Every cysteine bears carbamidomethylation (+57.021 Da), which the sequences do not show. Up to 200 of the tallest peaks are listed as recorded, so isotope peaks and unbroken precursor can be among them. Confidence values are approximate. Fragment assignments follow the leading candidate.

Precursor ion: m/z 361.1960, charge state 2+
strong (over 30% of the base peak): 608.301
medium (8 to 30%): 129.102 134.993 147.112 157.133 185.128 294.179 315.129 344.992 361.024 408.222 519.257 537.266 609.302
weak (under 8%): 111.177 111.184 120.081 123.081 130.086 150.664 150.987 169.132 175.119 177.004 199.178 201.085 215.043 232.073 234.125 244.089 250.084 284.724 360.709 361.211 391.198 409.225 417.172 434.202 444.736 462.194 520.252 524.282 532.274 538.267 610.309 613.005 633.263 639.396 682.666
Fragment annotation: 120.081 [Imm-F]; 129.102 [y1-H2O]; 130.086 [y1-NH3]; 147.112 [y1]; 157.133 [a2]; 185.128 [b2]; 201.085 [internal-AE]; 294.179 [y2]; 315.129 [internal-AEN]; 391.198 [y3-NH3]; 408.222 [y3]; 409.225 [y3 13C]; 462.194 [internal-AENF]; 519.257 [y4-H2O]; 537.266 [y4]; 538.267 [y4 13C]; 608.301 [y5]; 609.302 [y5 13C]; 610.309 [y5 13C2]
Candidate sequences: {"IAENFK": 0.99}
Mods: none
Monoisotopic mass: 720.3806 Da
Backbone bonds with an ion: 5 of 5
Protein match: Aldo-keto reductase family 1 member B1 (AKR1B1, P15121)
Position in protein: 270-275
Organism: Homo sapiens
Neutral mass: 720.377 Da

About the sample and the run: Sample source (organism): Homo sapiens. Protein digestion was performed with trypsin. Fragment ions were generated by HCD.